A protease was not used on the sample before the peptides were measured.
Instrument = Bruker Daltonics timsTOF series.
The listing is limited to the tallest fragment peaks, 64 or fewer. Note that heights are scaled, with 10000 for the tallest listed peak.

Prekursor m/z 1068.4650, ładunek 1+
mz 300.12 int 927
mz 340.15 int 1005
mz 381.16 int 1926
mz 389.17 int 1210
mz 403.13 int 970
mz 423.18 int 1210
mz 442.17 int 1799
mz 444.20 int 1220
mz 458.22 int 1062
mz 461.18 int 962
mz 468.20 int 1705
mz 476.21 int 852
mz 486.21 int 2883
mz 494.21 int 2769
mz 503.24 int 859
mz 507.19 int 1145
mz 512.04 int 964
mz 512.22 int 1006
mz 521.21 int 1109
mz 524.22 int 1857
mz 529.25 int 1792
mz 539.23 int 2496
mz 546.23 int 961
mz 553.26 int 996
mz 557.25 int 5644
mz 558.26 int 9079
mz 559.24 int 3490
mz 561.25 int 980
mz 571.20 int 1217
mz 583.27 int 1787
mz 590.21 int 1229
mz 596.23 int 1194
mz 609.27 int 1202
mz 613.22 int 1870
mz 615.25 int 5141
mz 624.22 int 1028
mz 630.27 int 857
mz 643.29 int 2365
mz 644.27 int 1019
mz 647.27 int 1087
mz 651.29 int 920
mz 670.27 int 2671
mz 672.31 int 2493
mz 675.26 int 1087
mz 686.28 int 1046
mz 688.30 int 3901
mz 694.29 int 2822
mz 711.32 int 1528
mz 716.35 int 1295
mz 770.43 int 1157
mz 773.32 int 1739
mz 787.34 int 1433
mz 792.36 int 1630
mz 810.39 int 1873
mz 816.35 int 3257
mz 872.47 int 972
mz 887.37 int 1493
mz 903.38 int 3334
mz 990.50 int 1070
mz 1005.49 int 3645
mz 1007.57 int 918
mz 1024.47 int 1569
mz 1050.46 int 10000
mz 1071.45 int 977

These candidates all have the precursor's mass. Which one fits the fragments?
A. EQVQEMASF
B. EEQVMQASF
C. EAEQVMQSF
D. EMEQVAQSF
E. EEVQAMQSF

E, EEVQAMQSF. The number of matched b and y ions is 2 for A, 5 for B, 6 for C, 4 for D and 10 for E.

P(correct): 99%
Marked peaks:
m/z 381.16: y3
m/z 512.22: y4
m/z 583.27: y5
m/z 711.32: y6
m/z 810.39: y7
m/z 486.21: b4
m/z 557.25: b5
m/z 688.30: b6
m/z 816.35: b7
m/z 903.38: b8
m/z 494.21: y4-H2O
m/z 694.29: y6-NH3
m/z 792.36: y7-H2O
m/z 468.20: b4-H2O
m/z 539.23: b5-H2O
m/z 670.27: b6-H2O
m/z 458.22: a4
m/z 1050.46: precursor-H2O